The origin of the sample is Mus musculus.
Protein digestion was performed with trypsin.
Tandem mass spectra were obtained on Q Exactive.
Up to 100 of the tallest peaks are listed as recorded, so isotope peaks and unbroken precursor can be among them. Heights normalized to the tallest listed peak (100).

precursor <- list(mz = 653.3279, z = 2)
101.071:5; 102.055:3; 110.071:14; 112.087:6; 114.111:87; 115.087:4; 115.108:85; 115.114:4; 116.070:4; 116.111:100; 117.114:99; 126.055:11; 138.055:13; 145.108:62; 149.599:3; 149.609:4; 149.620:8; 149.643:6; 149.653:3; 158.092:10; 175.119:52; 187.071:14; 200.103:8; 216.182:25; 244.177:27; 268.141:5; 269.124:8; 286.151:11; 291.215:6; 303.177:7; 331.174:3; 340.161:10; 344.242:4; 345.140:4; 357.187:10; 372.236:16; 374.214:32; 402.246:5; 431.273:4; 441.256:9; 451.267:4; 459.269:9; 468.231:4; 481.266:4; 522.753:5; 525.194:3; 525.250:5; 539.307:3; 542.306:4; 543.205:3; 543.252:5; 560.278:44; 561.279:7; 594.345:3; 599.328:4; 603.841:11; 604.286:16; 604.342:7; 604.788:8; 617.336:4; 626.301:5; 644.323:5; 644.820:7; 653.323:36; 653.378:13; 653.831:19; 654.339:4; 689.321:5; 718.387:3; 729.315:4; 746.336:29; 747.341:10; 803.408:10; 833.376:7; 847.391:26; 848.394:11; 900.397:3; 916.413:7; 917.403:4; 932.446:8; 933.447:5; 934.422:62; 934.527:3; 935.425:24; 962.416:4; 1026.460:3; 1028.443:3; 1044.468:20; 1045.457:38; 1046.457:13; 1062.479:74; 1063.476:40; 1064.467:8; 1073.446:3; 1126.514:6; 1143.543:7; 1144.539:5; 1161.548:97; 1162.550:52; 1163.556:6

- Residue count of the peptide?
  Length: 11 residues.

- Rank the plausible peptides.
  * (+144.10)-VQSTGEGEAQR [99%]

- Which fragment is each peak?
  imm Q 101.071, imm E 102.055, imm R-17 112.087, reporter 114.111, reporter 115.108, reporter 115.114, reporter 116.111, reporter 117.114, whole tag 145.108, y1-17 158.092, y1 175.119, internal GE 187.071, internal AQ 200.103, a1 216.182, b1 244.177, y2-17 286.151, y2 303.177, a2 344.242, internal TGEG 345.140, y3-17 357.187, b2 372.236, y3 374.214, a3 431.273, b3-18 441.256, b3 459.269, b4-18 542.306, y5-17 543.252, y5 560.278, y5 M+1 561.279, b5-18 599.328, b5 617.336, precursor-18^2 644.323, precursor-17^2 644.820, y6 689.321, y7-17 729.315, y7 746.336, y7 M+1 747.341, b7 803.408, y8 847.391, y8 M+1 848.394, y9-18 916.413, y9-17 917.403, b8 932.446, b8 M+1 933.447, y9 934.422, y9 M+1 935.425, y10-18 1044.468, y10-17 1045.457, y10-17 M+1 1046.457, y10 1062.479, y10 M+1 1063.476

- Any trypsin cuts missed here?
  Missed cleavages: none.